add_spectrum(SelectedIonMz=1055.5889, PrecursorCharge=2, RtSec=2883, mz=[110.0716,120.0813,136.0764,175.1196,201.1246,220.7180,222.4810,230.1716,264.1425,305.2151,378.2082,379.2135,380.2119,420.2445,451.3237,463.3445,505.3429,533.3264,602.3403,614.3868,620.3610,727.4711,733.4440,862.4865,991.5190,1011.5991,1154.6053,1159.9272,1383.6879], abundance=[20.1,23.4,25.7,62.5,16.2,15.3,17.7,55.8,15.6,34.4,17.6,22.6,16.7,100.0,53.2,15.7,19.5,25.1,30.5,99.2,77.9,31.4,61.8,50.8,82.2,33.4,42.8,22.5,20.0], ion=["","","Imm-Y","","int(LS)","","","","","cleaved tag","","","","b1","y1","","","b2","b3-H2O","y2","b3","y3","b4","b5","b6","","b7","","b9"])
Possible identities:
1. [+304.2071]-DLSIEEYTQIYK[+304.2071] [0.99]
Theoretical neutral mass: 2109.1491 Da
Error: +6.7 ppm
Share of listed intensity explained: 68%
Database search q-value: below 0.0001
Protein: Probable arginine--tRNA ligase, mitochondrial (Rars2, Q3U186)
Neutral mass: 2109.163 Da
Stretches of unproven order: T8-Q9

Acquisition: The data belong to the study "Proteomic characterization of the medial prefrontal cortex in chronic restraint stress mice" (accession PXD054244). This one is from Mus musculus. The sample: material: medial prefrontal cortex. The peptides result from digestion with trypsin. Spectrometer: Orbitrap Fusion Lumos.